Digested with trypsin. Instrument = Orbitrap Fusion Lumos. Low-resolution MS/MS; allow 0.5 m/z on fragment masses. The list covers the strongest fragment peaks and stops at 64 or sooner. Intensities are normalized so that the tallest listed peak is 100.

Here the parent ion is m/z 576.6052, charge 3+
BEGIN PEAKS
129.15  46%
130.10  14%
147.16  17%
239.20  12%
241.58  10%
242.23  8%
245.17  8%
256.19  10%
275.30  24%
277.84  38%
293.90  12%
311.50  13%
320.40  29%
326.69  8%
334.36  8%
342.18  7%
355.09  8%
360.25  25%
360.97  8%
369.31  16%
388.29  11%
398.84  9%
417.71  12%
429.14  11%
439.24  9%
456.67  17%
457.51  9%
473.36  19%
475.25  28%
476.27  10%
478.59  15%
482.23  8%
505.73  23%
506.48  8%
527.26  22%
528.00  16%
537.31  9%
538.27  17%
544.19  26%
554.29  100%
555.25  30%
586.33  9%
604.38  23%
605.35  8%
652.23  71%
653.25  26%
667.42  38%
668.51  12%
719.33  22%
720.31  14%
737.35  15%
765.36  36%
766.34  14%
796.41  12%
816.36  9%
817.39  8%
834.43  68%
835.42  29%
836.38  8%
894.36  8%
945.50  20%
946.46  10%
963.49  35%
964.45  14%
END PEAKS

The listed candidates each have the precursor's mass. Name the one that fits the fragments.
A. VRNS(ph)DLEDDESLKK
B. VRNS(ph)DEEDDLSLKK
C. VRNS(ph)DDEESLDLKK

It is A, VRNS(ph)DLEDDESLKK.

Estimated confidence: high
Ions assigned: 147.16 = y1; 275.30 = y2; 388.29 = y3; 475.25 = y4; 604.38 = y5; 719.33 = y6; 834.43 = y7; 417.71 = y7^2; 963.49 = y8; 482.23 = y8^2; 256.19 = b2; 537.31 = b4; 652.23 = b5; 326.69 = b5^2; 765.36 = b6; 894.36 = b7; 586.33 = y5-18; 945.50 = y8-18; 239.20 = b2-17; 554.29 = b5-98; 277.84 = b5-98^2; 667.42 = b6-98; 334.36 = b6-98^2; 796.41 = b7-98; 398.84 = b7-98^2; 342.18 = a3; 544.19 = precursor-98^3; 476.27 = y4 13C; 555.25 = b5-98 13C; 605.35 = y5 13C; 653.25 = b5 13C; 668.51 = b6-98 13C; 766.34 = b6 13C; 835.42 = y7 13C; 946.46 = y8-18 13C; 964.45 = y8 13C